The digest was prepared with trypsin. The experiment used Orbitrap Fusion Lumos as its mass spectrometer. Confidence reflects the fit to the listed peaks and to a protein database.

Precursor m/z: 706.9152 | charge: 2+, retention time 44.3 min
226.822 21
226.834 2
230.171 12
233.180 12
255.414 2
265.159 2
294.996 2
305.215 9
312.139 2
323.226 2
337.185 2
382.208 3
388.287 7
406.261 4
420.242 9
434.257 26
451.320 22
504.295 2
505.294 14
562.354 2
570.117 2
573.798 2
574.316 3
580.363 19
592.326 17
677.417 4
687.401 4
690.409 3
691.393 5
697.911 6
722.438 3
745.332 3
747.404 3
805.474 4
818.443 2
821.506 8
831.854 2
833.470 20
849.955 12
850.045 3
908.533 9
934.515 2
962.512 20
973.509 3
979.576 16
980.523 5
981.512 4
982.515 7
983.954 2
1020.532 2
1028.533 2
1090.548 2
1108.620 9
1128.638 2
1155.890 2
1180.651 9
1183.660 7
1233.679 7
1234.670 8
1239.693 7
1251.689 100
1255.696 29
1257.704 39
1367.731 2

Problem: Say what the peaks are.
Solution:
305.215 tag ion
406.261 a1
434.257 b1
451.320 y1
505.294 b2
562.354 y2-H2O
574.316 b3-H2O
580.363 y2
592.326 b3
687.401 b4-H2O
690.409 y3-H2O
691.393 y3-NH3
697.911 p-H2O^2
805.474 a5
821.506 y4
833.470 b5
908.533 y5
934.515 a6
962.512 b6
979.576 y6

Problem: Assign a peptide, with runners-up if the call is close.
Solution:
1. [TMTpro]-EASLQEK[TMTpro], 99%

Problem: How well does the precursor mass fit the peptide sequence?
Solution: By calculation the m/z is 706.9157, which means an error of -0.7 ppm.